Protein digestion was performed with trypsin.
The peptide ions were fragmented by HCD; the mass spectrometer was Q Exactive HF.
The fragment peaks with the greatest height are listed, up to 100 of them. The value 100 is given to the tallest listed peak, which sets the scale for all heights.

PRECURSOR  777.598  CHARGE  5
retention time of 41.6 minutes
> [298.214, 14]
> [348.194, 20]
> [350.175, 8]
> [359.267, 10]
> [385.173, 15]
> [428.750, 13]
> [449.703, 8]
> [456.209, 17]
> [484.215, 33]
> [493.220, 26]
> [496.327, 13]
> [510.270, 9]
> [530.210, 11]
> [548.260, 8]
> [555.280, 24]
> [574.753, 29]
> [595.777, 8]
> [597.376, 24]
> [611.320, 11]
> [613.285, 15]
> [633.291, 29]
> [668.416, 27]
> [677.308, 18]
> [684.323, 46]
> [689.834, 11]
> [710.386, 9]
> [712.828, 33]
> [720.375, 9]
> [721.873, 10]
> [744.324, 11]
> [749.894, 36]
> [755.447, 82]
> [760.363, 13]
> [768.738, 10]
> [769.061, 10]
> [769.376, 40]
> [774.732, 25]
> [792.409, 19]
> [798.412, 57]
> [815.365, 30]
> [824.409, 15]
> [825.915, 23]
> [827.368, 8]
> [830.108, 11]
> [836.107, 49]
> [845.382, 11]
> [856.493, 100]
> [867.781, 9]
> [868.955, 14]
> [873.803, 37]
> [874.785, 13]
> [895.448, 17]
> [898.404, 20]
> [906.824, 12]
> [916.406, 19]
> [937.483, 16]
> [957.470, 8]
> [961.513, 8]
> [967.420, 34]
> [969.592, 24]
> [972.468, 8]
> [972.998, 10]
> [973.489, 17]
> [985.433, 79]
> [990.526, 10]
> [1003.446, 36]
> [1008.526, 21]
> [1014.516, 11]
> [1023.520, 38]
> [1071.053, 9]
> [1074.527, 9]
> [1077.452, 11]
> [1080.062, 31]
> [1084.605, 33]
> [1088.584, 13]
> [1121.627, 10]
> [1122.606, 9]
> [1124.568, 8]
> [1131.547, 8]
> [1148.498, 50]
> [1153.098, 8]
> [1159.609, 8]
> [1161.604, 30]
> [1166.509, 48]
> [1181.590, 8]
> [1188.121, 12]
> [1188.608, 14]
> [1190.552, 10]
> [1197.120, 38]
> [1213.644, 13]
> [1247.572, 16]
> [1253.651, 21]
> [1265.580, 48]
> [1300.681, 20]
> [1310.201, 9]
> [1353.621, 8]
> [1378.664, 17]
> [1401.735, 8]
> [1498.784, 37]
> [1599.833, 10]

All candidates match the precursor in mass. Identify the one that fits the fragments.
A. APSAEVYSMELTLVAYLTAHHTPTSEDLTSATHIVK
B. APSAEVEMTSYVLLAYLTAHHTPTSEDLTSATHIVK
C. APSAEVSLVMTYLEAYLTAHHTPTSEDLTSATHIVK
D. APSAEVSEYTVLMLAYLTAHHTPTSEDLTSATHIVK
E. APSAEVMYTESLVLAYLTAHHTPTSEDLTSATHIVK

B: APSAEVEMTSYVLLAYLTAHHTPTSEDLTSATHIVK.

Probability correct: 98%
Annotation:
| m/z | ion |
|---|---|
| 856.493 | y8 |
| 755.447 | y7 |
| 985.433 | b10-H2O |
| 798.412 | y22 3+ |
| 1148.498 | b11-H2O |
| 836.107 | y23 3+ |
| 1166.509 | b11 |
| 1265.580 | b12 |
| 684.323 | b7 |
| 1023.520 | y19 2+ |
| 1197.120 | y22 2+ |
| 873.803 | y24 3+ |
| 1498.784 | y14 |
| 749.894 | y14 2+ |
| 1003.446 | b10 |
| 1084.605 | y10 |
| 1080.062 | y20 2+ |
| 1161.604 | y21 2+ |
| 815.365 | b8 |
| 668.416 | y6 |
| 774.732 | y21 3+ |
| 597.376 | y5 |
| 555.280 | b6 |
| 1253.651 | y23 2+ |
| 1300.681 | y12 |
| 898.404 | b9-H2O |
| 348.194 | int. LAY |
| 916.406 | b9 |
| 1378.664 | b13 |
| 456.209 | b5 |
| 937.483 | y17 2+ |
| 1247.572 | b12-H2O |
| 385.173 | int. PSAE |
| 613.285 | int. PSAEVE |
| 298.214 | int. LLA |
| 868.955 | y16 2+ |
| 1188.608 | y22-NH3 2+ |
| 496.327 | y4 |
| 428.750 | y8 2+ |
| 1213.644 | y11 |
| 906.824 | y25 3+ |
| 1014.516 | y19-H2O 2+ |
| 530.210 | int. PTSED |
| 359.267 | y3 |
| 1599.833 | y15 |
| 972.998 | y18 2+ |
| 1310.201 | y24 2+ |
| 1071.053 | y20-H2O 2+ |
| 720.375 | y20 3+ |
| 350.175 | int. SYV |
| 1401.735 | y13 |
| 972.468 | b27 3+ |